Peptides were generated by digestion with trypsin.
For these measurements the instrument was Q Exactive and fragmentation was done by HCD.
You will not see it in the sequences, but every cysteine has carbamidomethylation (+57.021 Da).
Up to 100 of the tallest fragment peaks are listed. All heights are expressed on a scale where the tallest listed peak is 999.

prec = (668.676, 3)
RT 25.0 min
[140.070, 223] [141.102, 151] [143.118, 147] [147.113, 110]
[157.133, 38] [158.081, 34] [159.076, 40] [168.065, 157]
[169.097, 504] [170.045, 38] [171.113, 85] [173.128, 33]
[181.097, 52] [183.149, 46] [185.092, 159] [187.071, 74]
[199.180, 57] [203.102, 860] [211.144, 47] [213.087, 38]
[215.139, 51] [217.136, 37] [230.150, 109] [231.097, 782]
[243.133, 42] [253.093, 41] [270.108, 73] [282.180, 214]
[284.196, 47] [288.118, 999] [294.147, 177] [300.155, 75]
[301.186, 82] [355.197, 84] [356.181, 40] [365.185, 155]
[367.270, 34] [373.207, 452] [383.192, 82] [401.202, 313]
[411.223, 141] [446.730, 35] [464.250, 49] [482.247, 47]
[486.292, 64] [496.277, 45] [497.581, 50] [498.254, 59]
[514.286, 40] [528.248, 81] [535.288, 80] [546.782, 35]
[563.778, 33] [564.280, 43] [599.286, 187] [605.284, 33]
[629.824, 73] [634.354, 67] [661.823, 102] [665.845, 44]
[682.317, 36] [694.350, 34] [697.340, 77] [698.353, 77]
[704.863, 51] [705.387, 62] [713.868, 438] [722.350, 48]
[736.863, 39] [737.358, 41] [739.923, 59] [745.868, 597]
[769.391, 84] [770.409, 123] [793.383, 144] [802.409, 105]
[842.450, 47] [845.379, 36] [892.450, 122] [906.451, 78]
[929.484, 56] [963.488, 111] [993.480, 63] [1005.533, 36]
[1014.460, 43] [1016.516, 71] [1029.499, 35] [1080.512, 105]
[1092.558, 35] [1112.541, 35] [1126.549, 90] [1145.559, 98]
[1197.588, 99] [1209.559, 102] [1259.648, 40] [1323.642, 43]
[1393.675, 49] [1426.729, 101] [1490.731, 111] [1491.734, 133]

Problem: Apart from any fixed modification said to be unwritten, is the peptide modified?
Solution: Modified: yes (oxidation on M18).

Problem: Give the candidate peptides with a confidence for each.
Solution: TEGIIPAIESSHAVAYAM(ox)K (almost certain)

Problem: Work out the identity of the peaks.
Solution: 147.113 is y1, 294.147 is y2, 365.185 is y3, 528.248 is y4, 599.286 is y5, 698.353 is y6, 769.391 is y7, 906.451 is y8, 993.480 is y9, 1080.512 is y10, 1209.559 is y11, 605.284 is y11^2+, 661.823 is y12^2+, 1393.675 is y13, 697.340 is y13^2+, 1490.731 is y14, 745.868 is y14^2+, 802.409 is y15^2+, 231.097 is b2, 288.118 is b3, 401.202 is b4, 514.286 is b5, 230.150 is y2-CH4SO, 301.186 is y3-CH4SO, 464.250 is y4-CH4SO, 535.288 is y5-CH4SO, 634.354 is y6-CH4SO, 705.387 is y7-CH4SO, 842.450 is y8-CH4SO, 929.484 is y9-CH4SO, 1016.516 is y10-CH4SO, 1145.559 is y11-CH4SO, 629.824 is y12-CH4SO^2+, 1426.729 is y14-CH4SO, 713.868 is y14-CH4SO^2+, 736.863 is y14-H2O^2+, 737.358 is y14-NH3^2+, 770.409 is y15-CH4SO^2+, 213.087 is b2-H2O, 270.108 is b3-H2O, 383.192 is b4-H2O, 496.277 is b5-H2O, 203.102 is a2, 373.207 is a4, 486.292 is a5, 141.102 is internal-PA-CO, 143.118 is internal-GI-CO, 159.076 is internal-EG-CO, 169.097 is internal-PA, 171.113 is internal-GI, 183.149 is internal-IP-CO, 187.071 is internal-EG, 211.144 is internal-IP, 215.139 is internal-IE-CO, 243.133 is internal-IE, 282.180 is internal-IPA, 284.196 is internal-GII, 300.155 is internal-EGI, 411.223 is internal-PAIE, 498.254 is internal-PAIES, 1491.734 is y14 M+1

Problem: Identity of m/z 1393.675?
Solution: m/z 1393.675 = y13; the last 13 residues (AIESSHAVAYAMK), charge 1+.